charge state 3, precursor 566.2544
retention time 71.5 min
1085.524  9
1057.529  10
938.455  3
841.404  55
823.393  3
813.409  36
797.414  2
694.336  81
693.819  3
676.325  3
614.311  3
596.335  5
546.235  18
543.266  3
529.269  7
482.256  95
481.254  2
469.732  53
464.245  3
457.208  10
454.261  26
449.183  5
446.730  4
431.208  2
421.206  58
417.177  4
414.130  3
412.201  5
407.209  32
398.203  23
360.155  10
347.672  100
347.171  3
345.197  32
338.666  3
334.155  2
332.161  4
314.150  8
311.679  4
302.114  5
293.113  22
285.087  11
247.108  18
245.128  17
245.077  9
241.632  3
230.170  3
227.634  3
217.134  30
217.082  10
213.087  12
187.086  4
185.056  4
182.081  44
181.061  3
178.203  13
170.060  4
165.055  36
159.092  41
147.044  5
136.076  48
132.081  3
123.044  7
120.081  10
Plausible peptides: {"[TMT6plex]-DHPDFPFWDEY": "99%"}
Modifications: a TMT 6/10/11-plex tag on the N-terminus | Formula: C79[13C]4H102N15[15N]O23 | Explained intensity: 80% | Observed mass: 1695.741 Da | Residues the ladder does not order: P3-D4, W8-D9
Peak identities: 182.081 (y_1+); 345.197 (b_1+); 482.256 (b_2+); 241.632 (b_2++); 694.336 (b_4+); 347.672 (b_4++); 841.404 (b_5+); 421.206 (b_5++); 938.455 (b_6+); 469.732 (b_6++); 1085.524 (b_7+); 543.266 (b_7++); 693.819 (b_9++); 293.113 (y_2-H2O+); 464.245 (b_2-H2O+); 676.325 (b_4-H2O+); 338.666 (b_4-H2O++); 823.393 (b_5-H2O+); 412.201 (b_5-H2O++); 454.261 (a_2+); 813.409 (a_5+); 1057.529 (a_7+); 213.087 (internal PD); 217.082 (internal DE-CO); 217.134 (internal FP-CO); 245.077 (internal DE); 245.128 (internal FP); 302.114 (internal WD); 334.155 (internal FW); 360.155 (internal PDF); 431.208 (internal PFW); 449.183 (internal FWD); 457.208 (internal PDFP); 546.235 (internal PFWD); 120.081 (imm F); 136.076 (imm Y); 159.092 (imm W); 230.170 (intact tag)

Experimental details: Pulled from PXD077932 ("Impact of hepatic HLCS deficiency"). Species of origin: Mus musculus. Sample conditions: run type: fraction series; material: liver; genotype: Hlcs floxed; time: 24 h fasted; tmt mix: eGFP-injected control and iCre-injected Hlcs liver knockout; fraction: 19. Enzyme: trypsin. How were the spectra acquired? On Orbitrap Fusion Lumos, using HCD.